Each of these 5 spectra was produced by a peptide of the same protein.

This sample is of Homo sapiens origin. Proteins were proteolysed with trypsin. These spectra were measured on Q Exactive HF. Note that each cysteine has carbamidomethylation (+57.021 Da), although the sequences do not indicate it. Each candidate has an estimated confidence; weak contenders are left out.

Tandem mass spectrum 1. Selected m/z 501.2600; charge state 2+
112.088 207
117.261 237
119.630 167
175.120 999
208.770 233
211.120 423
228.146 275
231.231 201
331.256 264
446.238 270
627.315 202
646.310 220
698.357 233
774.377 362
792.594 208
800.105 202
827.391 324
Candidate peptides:
* ARQAEAAER (prob. 99%)
Fragment annotation: Imm-R-NH3 (112.088) | y1 (175.120) | b2-NH3 (211.120) | b2 (228.146) | y4 (446.238) | b6 (627.315) | y6 (646.310) | b7 (698.357) | y7 (774.377) | b8 (827.391)

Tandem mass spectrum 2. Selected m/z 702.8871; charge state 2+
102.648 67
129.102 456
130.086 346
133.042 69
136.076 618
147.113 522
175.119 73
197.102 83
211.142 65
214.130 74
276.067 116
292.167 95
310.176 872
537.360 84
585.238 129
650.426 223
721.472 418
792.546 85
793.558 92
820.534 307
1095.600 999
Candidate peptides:
* GRLPLLAVCDYK (prob. 99%)
Fragment annotation: y1-H2O (129.102) | y1-NH3 (130.086) | Imm-C(cam) (133.042) | Imm-Y (136.076) | y1 (147.113) | b2-NH3 (197.102) | int LP (211.142) | b2 (214.130) | int CD (276.067) | y2-H2O (292.167) | y2 (310.176) | y4 (585.238) | b6 (650.426) | b7 (721.472) | a8 (792.546) | b8 (820.534) | b10 (1095.600)

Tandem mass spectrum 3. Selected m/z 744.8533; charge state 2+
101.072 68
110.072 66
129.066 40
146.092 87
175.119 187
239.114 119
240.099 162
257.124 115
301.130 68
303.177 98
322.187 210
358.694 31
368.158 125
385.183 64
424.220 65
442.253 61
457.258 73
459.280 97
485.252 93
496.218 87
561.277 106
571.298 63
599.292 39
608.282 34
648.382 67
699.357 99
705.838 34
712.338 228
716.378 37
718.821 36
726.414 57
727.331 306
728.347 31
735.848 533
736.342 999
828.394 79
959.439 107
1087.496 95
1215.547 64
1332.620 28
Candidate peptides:
* QQQQMEQERQR (prob. 99%)
Fragment annotation: a1 (101.072) | y1 (175.119) | b2-H2O (239.114) | b2-NH3 (240.099) | b2 (257.124) | y2 (303.177) | y5++ (358.694) | b3-NH3 (368.158) | b3 (385.183) | y3-NH3 (442.253) | y3 (459.280) | b4-NH3 (496.218) | y4-NH3 (571.298) | y9-NH3++ (608.282) | y5-NH3 (699.357) | y5 (716.378) | precursor-H2O++ (735.848) | precursor-NH3++ (736.342) | y6-NH3 (828.394) | y7-NH3 (959.439) | y8-NH3 (1087.496) | y9-NH3 (1215.547)

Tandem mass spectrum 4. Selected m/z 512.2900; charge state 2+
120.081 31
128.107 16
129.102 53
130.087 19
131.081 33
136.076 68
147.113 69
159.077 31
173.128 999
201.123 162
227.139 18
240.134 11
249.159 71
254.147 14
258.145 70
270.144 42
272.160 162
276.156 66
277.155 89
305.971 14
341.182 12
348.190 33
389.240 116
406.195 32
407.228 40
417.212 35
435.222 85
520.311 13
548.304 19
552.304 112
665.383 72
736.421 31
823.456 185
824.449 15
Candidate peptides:
* SLSAIYLEK (prob. 99%)
Fragment annotation: y1-H2O (129.102) | y1-NH3 (130.087) | int SA-CO (131.081) | Imm-Y (136.076) | y1 (147.113) | int SA (159.077) | a2 (173.128) | b2 (201.123) | int IY-CO (249.159) | int LSA-H2O (254.147) | y2-H2O (258.145) | b3-H2O (270.144) | int LSA (272.160) | y2 (276.156) | int IY (277.155) | b4-H2O (341.182) | int AIY (348.190) | y3 (389.240) | int YLE (406.195) | int SAIY (435.222) | y4 (552.304) | y5 (665.383) | y6 (736.421) | y7 (823.456)

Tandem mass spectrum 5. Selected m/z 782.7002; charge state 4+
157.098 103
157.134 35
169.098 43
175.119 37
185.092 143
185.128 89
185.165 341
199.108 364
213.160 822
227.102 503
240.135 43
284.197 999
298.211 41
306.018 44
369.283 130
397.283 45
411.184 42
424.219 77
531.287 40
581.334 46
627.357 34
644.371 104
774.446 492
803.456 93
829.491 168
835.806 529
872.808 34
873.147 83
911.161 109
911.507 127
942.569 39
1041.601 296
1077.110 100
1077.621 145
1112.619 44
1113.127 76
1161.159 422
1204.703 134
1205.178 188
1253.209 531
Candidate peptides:
* VLALPEPSPAAPTLRSELELTLGKLEQVR (prob. 99%)
Fragment annotation: int PS-CO (157.098) | int LA-CO (157.134) | int PA (169.098) | y1 (175.119) | int PS (185.092) | int LA (185.128) | a2 (185.165) | int PT (199.108) | b2 (213.160) | int PE (227.102) | int PAA (240.135) | b3 (284.197) | int LAL (298.211) | a4 (369.283) | b4 (397.283) | int PEPS (411.184) | int PSPAA (424.219) | y4 (531.287) | y5-NH3 (627.357) | y5 (644.371) | y21+++ (774.446) | y22+++ (803.456) | y7 (829.491) | y23+++ (835.806) | y25+++ (911.161) | y8 (942.569) | y18++ (1041.601) | y19++ (1077.110) | y19++ 13C (1077.621) | y20++ (1112.619) | y20++ 13C (1113.127) | y21++ (1161.159) | y22++ (1204.703) | y23++ (1253.209)

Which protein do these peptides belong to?
Plectin (PLEC, Q15149).